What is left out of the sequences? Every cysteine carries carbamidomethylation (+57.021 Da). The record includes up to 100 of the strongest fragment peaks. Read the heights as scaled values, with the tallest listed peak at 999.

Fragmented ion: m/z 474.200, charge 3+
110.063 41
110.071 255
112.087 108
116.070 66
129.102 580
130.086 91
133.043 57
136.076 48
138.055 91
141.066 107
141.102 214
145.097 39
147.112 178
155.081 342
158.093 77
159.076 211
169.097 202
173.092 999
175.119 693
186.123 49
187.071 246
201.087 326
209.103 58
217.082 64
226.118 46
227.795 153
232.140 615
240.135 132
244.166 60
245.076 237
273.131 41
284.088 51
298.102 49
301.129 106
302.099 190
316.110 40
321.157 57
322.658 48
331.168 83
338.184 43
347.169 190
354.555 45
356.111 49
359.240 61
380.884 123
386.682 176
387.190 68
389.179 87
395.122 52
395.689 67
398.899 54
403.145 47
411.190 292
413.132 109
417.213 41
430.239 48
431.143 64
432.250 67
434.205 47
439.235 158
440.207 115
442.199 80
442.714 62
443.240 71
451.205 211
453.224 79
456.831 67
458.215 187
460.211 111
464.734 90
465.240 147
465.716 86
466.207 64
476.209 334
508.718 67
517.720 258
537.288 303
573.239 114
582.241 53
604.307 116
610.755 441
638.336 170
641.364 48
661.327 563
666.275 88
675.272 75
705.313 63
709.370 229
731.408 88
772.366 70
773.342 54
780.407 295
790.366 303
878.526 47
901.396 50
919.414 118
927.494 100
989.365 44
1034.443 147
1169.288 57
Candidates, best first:
- AEGEDEEGKEDGR (near certain)
Modified residues: none; Molecular formula: C54H85N17O28; Calculated mass: 1419.5750 Da; Share of listed intensity explained: 53%
Identified fragments:
173.092,a2+
175.119,y1+
232.140,y2+
661.327,y6+
610.755,y11++
476.209,y4+
201.087,b2+
790.366,y7+
517.720,y9++
187.071,internal EG
245.076,internal ED
451.205,y8-H2O++
159.076,internal EG-CO
302.099,internal GED
347.169,y3+
386.682,y7-H2O++
1034.443,y9+
919.414,y8+
604.307,y5+
573.239,y10-H2O++
460.211,y8++
112.087,imm R-NH3
666.275,y12-H2O++
331.168,y6++
158.093,y1-NH3+
675.272,y12++
772.366,y7-H2O+
395.689,y7++
508.718,y9-H2O++
217.082,internal ED-CO
431.143,internal EGED
773.342,y7-NH3+
582.241,y10++
284.088,internal GED-H2O
901.396,y8-H2O+
186.123,internal GK
322.658,y6-NH3++
Likely co-fragmented peptide: APAATPQHR (2+, m/z 474.76): b2+ 169.097, b3+ 240.135, y4+ 537.288, y5+ 638.336, y6+ 709.370, y7+ 780.407

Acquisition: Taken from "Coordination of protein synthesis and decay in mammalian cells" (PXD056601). Organism(s): Mus musculus. Digestion enzyme: trypsin. The mass spectrometer used was Orbitrap Exploris 480, with HCD as the fragmentation method.